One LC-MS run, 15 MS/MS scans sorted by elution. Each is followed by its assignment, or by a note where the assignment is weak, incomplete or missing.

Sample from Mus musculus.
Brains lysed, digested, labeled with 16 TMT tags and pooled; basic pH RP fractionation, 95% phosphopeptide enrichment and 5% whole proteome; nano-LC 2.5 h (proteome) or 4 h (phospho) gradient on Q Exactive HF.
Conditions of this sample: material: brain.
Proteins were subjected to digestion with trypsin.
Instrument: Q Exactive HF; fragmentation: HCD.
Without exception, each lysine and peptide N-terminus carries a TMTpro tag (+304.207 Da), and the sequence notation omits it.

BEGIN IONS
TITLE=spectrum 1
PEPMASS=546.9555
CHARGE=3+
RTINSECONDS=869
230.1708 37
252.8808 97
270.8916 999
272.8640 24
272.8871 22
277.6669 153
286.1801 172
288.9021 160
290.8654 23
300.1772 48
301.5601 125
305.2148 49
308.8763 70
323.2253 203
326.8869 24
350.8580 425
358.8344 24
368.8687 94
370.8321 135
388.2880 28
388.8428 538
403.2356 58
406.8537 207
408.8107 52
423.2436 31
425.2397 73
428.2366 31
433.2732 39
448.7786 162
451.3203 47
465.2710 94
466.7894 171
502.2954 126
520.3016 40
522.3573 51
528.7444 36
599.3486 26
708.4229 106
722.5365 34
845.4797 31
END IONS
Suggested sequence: QS(ph)PPHGEAK
Estimated confidence: 90%
Share of listed intensity explained: 11% | Protein: Brefeldin A-inhibited guanine nucleotide-exchange protein 1 (Arfgef1, G3X9K3) | Precursor neutral mass: 1637.845 Da | Order not shown by the fragments: G6-E7
Assigned peaks: 502.2954 [b2-H3PO4], 708.4229 [y4], 522.3573 [y2], 305.2148 [cleaved tag], 451.3203 [y1], 520.3016 [y7²⁺], 433.2732 [b1], 845.4797 [y5], 423.2436 [y5²⁺], 599.3486 [b3-H3PO4]

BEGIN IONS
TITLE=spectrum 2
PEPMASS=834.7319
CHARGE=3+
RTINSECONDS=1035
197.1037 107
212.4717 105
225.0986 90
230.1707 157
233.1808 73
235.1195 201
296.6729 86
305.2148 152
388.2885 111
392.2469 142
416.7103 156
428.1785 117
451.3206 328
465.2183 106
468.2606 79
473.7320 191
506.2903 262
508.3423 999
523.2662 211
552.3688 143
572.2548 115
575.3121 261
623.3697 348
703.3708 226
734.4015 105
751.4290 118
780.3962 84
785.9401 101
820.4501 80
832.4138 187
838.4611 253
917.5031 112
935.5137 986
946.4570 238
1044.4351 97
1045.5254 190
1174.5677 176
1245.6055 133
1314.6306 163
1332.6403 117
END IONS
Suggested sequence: SNS(ph)QENVEASHPSQDGK
Estimated confidence: 98%
Share of listed intensity explained: 77% | Protein: Amyloid-beta A4 precursor protein-binding family A member 1 (Apba1, B2RUJ5) | Precursor neutral mass: 2501.174 Da | Order not shown by the fragments: S3-N6, V7-H11
Assigned peaks: 508.3423 [y2], 935.5137 [y6], 623.3697 [y3], 451.3206 [y1], 506.2903 [b2], 575.3121 [b3-H3PO4], 838.4611 [y5], 946.4570 [b6-H3PO4], 703.3708 [b4-H3PO4], 235.1195 [internal HP], 1045.5254 [b7-H3PO4], 832.4138 [b5-H3PO4], 1174.5677 [b8-H3PO4], 305.2148 [cleaved tag], 392.2469 [b1], 1245.6055 [b9-H3PO4], 751.4290 [y4], 428.1785 [internal PSQD], 1332.6403 [b10-H3PO4], 917.5031 [y6-H2O], 197.1037 [internal SH-CO], 734.4015 [y4-NH3], 1044.4351 [b6], 225.0986 [internal SH], 820.4501 [y5-H2O], 468.2606 [y6²⁺]

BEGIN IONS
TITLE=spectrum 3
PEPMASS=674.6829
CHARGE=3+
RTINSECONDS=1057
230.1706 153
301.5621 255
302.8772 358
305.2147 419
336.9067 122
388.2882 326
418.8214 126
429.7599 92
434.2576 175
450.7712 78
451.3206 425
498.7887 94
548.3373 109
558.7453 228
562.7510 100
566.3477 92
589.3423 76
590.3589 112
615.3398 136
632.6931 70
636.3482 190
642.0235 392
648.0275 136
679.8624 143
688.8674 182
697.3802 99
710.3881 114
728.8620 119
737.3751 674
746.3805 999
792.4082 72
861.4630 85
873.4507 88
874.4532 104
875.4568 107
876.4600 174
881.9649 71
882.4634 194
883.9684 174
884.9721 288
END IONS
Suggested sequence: ERPGRYPS(ph)EDK
Estimated confidence: 99%
Share of listed intensity explained: 36% | Protein: Leucine zipper putative tumor suppressor 3 (Lzts3, A2AHG0) | Precursor neutral mass: 2021.027 Da | Order not shown by the fragments: P3-R5, Y6-E9
Assigned peaks: 737.3751 [b10-H3PO4²⁺], 451.3206 [y1], 305.2147 [cleaved tag], 642.0235 [parent-H3PO4³⁺], 434.2576 [b1], 679.8624 [b9-H3PO4²⁺], 615.3398 [b8-H3PO4²⁺], 590.3589 [b2], 548.3373 [y2-H2O], 566.3477 [y2], 861.4630 [y5-H3PO4], 450.7712 [b5²⁺]

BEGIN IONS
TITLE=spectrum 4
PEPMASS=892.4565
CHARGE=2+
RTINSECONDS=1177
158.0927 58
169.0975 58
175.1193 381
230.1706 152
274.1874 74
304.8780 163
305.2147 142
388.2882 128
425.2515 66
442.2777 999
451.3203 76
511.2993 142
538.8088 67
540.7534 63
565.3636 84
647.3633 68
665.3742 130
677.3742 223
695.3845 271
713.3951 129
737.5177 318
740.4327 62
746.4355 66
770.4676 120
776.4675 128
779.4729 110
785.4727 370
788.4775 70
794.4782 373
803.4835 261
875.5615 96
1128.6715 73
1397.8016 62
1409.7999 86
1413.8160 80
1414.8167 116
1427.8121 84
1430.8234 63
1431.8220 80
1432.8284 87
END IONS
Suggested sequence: KSS(ph)PSS(ph)PAVR
Estimated confidence: 70%
Runners-up: KS(ph)SPSS(ph)PAVR 15%; KS(ph)S(ph)PSSPAVR 10%
The peaks do not settle the modification site.
Protein: Trafficking protein particle complex subunit 14 (Trappc14, Q3UTZ3) | Precursor neutral mass: 1782.898 Da
Assigned peaks, taking the likeliest candidate: 442.2777 [y4], 175.1193 [y1], 737.5177 [b1], 695.3845 [y7-H3PO4], 511.2993 [y5-H3PO4], 305.2147 [cleaved tag], 274.1874 [y2], 425.2515 [y4-NH3], 158.0927 [y1-NH3]

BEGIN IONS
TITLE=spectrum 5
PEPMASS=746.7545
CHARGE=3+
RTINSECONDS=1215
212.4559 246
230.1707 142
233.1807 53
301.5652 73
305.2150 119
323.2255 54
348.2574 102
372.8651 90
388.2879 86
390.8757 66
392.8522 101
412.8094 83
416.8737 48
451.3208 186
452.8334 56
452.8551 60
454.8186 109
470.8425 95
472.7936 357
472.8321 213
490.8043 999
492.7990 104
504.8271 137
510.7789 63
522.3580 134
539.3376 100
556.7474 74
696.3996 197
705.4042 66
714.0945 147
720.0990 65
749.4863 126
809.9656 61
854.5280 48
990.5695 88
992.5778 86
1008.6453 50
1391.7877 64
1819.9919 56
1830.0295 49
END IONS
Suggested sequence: RKDS(ph)AQDVQAK
Estimated confidence: 99%
Share of listed intensity explained: 28% | Protein: Protein flightless-1 homolog (Flii, Q9JJ28) | Precursor neutral mass: 2237.242 Da | Order not shown by the fragments: R1-D3, S4-A5, Q6-D7, V8-Q9
Assigned peaks: 696.3996 [b7-H3PO4²⁺], 451.3208 [y1], 714.0945 [parent-H3PO4³⁺], 504.8271 [b3²⁺], 522.3580 [y2], 749.4863 [y4], 305.2150 [cleaved tag], 539.3376 [b4-H3PO4²⁺], 992.5778 [y6], 1391.7877 [b7-H3PO4], 809.9656 [b9-H3PO4²⁺], 1008.6453 [b3]

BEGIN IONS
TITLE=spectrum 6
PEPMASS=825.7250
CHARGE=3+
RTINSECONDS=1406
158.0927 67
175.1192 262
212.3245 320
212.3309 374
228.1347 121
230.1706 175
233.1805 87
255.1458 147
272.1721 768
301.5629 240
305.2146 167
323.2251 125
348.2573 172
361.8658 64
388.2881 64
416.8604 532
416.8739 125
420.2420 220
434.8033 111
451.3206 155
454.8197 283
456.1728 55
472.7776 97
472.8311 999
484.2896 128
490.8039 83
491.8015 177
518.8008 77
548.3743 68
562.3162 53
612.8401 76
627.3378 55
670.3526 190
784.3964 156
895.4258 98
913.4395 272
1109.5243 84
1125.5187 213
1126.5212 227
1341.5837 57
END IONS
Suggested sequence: DKDS(ph)SEPDENPATEPR
Estimated confidence: 95%
Share of listed intensity explained: 41% | Protein: Hepatic and glial cell adhesion molecule (Hepacam, Q640R3) | Precursor neutral mass: 2474.153 Da | Order not shown by the fragments: K2-D3, S5-E6, P7-D8, P11-E14
Assigned peaks: 272.1721 [y2], 913.4395 [y8], 175.1192 [y1], 1126.5212 [y10 13C], 420.2420 [b1], 1125.5187 [y10], 670.3526 [y6], 305.2146 [cleaved tag], 784.3964 [y7], 255.1458 [y2-NH3], 484.2896 [b3²⁺], 895.4258 [y8-H2O], 518.8008 [b4-H3PO4²⁺], 158.0927 [y1-NH3], 1341.5837 [y12], 456.1728 [internal PDEN], 562.3162 [b5-H3PO4²⁺]

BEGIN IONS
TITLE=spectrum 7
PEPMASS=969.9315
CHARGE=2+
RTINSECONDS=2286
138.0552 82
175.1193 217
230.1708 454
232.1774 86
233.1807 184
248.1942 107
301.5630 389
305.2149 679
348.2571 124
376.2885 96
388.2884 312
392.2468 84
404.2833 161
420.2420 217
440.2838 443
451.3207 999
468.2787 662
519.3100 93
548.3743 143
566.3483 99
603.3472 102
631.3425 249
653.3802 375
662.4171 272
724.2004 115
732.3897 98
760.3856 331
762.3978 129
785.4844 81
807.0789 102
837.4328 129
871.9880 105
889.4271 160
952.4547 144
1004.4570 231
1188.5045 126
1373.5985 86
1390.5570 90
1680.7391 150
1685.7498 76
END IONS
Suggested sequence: YYEEDS(ph)DSDK
Estimated confidence: 99%
Share of listed intensity explained: 57% | Protein: E3 ubiquitin-protein ligase Praja-1 (Pja1, O55176) | Precursor neutral mass: 1937.848 Da | Order not shown by the fragments: S6-D7
Assigned peaks: 451.3207 [y1], 305.2149 [cleaved tag], 468.2787 [b1], 440.2838 [a1], 653.3802 [y3], 760.3856 [b3], 631.3425 [b2], 1004.4570 [b5], 889.4271 [b4], 952.4547 [y6-H3PO4], 837.4328 [y5-H3PO4], 1188.5045 [b7-H3PO4], 603.3472 [a2], 566.3483 [y2], 732.3897 [a3], 1390.5570 [b9-H3PO4], 1373.5985 [y9-H3PO4]

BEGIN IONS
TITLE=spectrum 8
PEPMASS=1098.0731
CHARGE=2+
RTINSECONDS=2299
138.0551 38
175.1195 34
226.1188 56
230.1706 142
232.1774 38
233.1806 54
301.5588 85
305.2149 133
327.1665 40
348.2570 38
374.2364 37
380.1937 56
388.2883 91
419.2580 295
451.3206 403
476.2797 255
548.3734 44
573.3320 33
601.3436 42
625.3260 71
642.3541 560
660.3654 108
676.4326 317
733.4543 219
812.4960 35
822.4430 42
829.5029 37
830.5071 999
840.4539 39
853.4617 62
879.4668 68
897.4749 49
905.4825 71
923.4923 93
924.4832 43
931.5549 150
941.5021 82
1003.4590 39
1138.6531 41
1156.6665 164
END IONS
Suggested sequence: NGPSPTT(ph)PQTPGPQK
Estimated confidence: 70%
Runners-up: NGPSPT(ph)TPQTPGPQK 20%; NGPS(ph)PTTPQTPGPQK 10%
The peaks do not settle the modification site.
Protein: Centrosomal protein of 170 kDa protein B (Cep170b, Q80U49) | Precursor neutral mass: 2194.132 Da
Assigned peaks, taking the likeliest candidate: 830.5071 [y5], 642.3541 [b4-H2O], 451.3206 [y1], 676.4326 [y3], 419.2580 [b1], 476.2797 [b2], 733.4543 [y4], 1156.6665 [y8], 931.5549 [y6], 305.2149 [cleaved tag], 660.3654 [b4], 941.5021 [b7-H3PO4], 226.1188 [internal PQ], 380.1937 [internal PGPQ], 1138.6531 [y8-H2O], 327.1665 [internal PQT], 840.4539 [b6-H2O], 573.3320 [b3]

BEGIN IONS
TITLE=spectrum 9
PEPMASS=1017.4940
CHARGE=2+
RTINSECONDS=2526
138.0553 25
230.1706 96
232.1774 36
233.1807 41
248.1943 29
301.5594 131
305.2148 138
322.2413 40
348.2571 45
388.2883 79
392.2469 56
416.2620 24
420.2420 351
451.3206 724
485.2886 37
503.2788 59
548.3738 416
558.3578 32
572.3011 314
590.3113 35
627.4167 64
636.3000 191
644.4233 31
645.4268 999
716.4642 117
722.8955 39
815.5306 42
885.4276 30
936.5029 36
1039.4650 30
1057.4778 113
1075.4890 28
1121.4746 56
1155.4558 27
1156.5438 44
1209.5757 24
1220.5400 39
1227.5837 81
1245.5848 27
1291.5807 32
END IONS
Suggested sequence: DM(ox)S(ph)PSEGDVAPPK
Estimated confidence: 90%
Runners-up: DM(ox)SPS(ph)EGDVAPPK 5%
The peaks do not settle the modification site.
Share of listed intensity explained: 70% | Protein: Capping protein inhibiting regulator of actin like (Cracdl, E9Q3M9) | Precursor neutral mass: 2032.973 Da | Order not shown by the fragments: M2-D8
Assigned peaks, taking the likeliest candidate: 645.4268 [y3], 451.3206 [y1], 548.3738 [y2], 420.2420 [b1], 636.3000 [b3-H3PO4], 305.2148 [cleaved tag], 716.4642 [y4], 627.4167 [y3-H2O], 503.2788 [b2-CH4SO], 392.2469 [a1], 1121.4746 [b8-H3PO4], 815.5306 [y5], 1220.5400 [b9-H3PO4], 485.2886 [y7-H2O²⁺], 1291.5807 [b10-H3PO4], 1155.4558 [b8-CH4SO]

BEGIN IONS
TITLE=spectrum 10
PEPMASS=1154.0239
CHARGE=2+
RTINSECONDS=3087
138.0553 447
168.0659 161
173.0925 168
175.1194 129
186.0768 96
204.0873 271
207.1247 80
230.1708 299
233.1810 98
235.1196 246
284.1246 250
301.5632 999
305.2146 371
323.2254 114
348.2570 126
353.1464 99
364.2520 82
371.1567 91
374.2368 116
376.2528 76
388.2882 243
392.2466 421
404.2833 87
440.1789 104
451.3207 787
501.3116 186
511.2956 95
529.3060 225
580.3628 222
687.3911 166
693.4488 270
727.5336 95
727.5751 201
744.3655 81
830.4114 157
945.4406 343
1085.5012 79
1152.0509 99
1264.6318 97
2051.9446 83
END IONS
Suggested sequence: SHWDDGTNDS(ph)DLEK
Estimated confidence: 65%
Runners-up: SHWDDGT(ph)NDSDLEK 30%
The peaks do not settle the modification site.
Protein: Microtubule-associated protein 1A (Map1a, Q9QYR6) | Precursor neutral mass: 2306.033 Da
Assigned peaks, taking the likeliest candidate: 451.3207 [y1], 392.2466 [b1], 305.2146 [cleaved tag], 945.4406 [b5], 693.4488 [y3], 529.3060 [b2], 580.3628 [y2], 501.3116 [a2], 687.3911 [a3], 830.4114 [b4], 1264.6318 [y9-H3PO4], 511.2956 [b2-H2O], 364.2520 [a1], 1085.5012 [b7-H2O]

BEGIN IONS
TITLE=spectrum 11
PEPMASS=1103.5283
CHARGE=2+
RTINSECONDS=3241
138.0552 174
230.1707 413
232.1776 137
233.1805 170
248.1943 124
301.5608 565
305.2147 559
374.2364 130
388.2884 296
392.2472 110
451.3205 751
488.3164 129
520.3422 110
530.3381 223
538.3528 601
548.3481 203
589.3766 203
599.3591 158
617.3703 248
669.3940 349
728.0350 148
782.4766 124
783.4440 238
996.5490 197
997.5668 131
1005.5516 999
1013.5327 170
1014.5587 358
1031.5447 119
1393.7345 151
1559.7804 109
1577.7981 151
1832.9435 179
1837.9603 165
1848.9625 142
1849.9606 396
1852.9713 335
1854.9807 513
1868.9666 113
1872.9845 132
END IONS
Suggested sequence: SRS(ph)PS(ph)TESQLMSK
Estimated confidence: 40%
Runners-up: SRS(ph)PSTES(ph)QLMSK 35%; SRS(ph)PST(ph)ESQLMSK 20%
The peaks do not settle the modification site.
Protein: Beta-adducin (Add2, Q9QYB8) | Precursor neutral mass: 2205.042 Da
Assigned peaks, taking the likeliest candidate: 451.3205 [y1], 538.3528 [y2], 305.2147 [cleaved tag], 669.3940 [y3], 617.3703 [b3-H3PO4], 530.3381 [b2-H2O], 548.3481 [b2], 1393.7345 [y10-H3PO4], 997.5668 [y6], 782.4766 [y4], 520.3422 [y2-H2O], 392.2472 [b1]

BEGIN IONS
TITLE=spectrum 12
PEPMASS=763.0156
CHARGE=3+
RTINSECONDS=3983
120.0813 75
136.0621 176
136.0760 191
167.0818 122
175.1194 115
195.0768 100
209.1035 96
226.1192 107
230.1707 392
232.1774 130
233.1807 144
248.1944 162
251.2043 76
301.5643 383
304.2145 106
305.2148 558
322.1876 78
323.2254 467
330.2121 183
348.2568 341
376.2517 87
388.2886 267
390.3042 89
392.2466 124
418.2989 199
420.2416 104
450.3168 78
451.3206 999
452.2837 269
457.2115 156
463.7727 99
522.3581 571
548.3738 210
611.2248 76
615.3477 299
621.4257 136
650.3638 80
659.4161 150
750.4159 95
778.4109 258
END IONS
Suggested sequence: FYYS(ph)SGSSS(ph)PTHAK
Estimated confidence: 25%
Runners-up: FYYSS(ph)GSSS(ph)PTHAK 20%; FYYSSGSS(ph)S(ph)PTHAK 15%; FYYSSGS(ph)SS(ph)PTHAK 10%; other 30%
The peaks do not settle the modification site.
Precursor neutral mass: 2286.025 Da
Assigned peaks, taking the likeliest candidate: 451.3206 [y1], 522.3581 [y2], 305.2148 [cleaved tag], 615.3477 [b2], 452.2837 [b1], 778.4109 [b3], 136.0760 [Imm-Y], 330.2121 [y3²⁺], 659.4161 [y3], 463.7727 [y6-H3PO4²⁺], 750.4159 [a3], 120.0813 [Imm-F]

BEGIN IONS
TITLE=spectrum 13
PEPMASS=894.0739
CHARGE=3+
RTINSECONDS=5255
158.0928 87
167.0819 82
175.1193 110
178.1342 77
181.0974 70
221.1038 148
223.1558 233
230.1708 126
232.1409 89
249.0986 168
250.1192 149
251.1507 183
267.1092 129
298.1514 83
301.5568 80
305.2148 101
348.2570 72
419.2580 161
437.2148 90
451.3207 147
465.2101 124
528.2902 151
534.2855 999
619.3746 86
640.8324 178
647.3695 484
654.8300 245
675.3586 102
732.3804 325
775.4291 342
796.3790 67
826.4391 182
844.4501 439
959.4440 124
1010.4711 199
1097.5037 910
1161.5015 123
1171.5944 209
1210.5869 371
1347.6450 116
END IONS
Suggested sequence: NDLQS(ph)PTEHISDYGFGGVM(ox)GR
Estimated confidence: 95%
Share of listed intensity explained: 82% | Protein: SLIT-ROBO Rho GTPase-activating protein 3 (Srgap3, Q812A2) | Precursor neutral mass: 2679.200 Da | Order not shown by the fragments: S5-I10, S11-D12, G14-M19
Assigned peaks: 534.2855 [b2], 1097.5037 [y11-CH4SO], 647.3695 [b3], 844.4501 [b5-H3PO4], 1210.5869 [y12-CH4SO], 775.4291 [b4], 732.3804 [y8-CH4SO], 654.8300 [b9-H3PO4²⁺], 223.1558 [internal HI-CO], 1171.5944 [b8-H3PO4], 1010.4711 [y10-CH4SO], 251.1507 [internal HI], 249.0986 [internal EH-H2O], 419.2580 [b1], 528.2902 [y6-CH4SO], 267.1092 [internal EH], 465.2101 [internal PTEH], 959.4440 [y9], 1161.5015 [y11], 1347.6450 [y13-CH4SO], 175.1193 [y1], 675.3586 [y7-CH4SO], 305.2148 [cleaved tag], 232.1409 [y2], 158.0928 [y1-NH3], 619.3746 [a3], 796.3790 [y8]

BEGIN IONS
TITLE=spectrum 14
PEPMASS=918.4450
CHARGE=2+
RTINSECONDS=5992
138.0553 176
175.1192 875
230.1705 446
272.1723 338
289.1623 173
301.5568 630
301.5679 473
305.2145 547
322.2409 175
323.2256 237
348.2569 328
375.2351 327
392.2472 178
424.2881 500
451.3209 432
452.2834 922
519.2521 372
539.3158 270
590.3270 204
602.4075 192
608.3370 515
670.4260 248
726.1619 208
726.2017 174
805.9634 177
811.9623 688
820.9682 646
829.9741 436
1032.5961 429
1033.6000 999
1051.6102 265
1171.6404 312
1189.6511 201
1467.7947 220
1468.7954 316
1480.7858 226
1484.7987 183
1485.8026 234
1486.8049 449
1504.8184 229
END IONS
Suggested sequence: FSS(ph)PHQS(ph)LLSIR
Estimated confidence: 95%
Share of listed intensity explained: 31% | Protein: Sodium channel protein type 2 subunit alpha (Scn2a, B1AWN6) | Precursor neutral mass: 1834.875 Da | Order not shown by the fragments: S3-L9, S10-I11
Assigned peaks: 452.2834 [b1], 175.1192 [y1], 305.2145 [cleaved tag], 608.3370 [b3-H3PO4], 424.2881 [a1], 1032.5961 [y9-H3PO4], 375.2351 [y3], 539.3158 [b2], 670.4260 [y6-H3PO4]

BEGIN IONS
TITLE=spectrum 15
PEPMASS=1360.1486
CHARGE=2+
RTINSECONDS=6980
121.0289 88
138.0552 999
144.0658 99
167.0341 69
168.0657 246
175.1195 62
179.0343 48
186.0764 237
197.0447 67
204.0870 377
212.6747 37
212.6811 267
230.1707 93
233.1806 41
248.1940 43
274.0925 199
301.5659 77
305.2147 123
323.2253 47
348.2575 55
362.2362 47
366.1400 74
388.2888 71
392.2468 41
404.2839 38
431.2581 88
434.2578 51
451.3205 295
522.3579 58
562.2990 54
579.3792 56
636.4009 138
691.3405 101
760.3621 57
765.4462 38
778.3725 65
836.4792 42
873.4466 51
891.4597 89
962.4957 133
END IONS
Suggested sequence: GS(ph)MESLALSNATGLS(ph)AEGGAK
Estimated confidence: 55%
Runners-up: GS(ph)MESLALS(ph)NATGLSAEGGAK 20%; GS(ph)MESLALSNAT(ph)GLSAEGGAK 20%
The peaks do not settle the modification site.
Protein: Prickle-like protein 2 (Prickle2, Q80Y24) | Precursor neutral mass: 2718.283 Da
Assigned peaks, taking the likeliest candidate: 451.3205 [y1], 636.4009 [y4], 962.4957 [b7-H3PO4], 305.2147 [cleaved tag], 691.3405 [b4-H3PO4], 891.4597 [b6-H3PO4], 431.2581 [b2-H3PO4], 778.3725 [b5-H3PO4], 522.3579 [y2], 579.3792 [y3], 562.2990 [b3-H3PO4], 362.2362 [b1], 836.4792 [y6], 765.4462 [y5]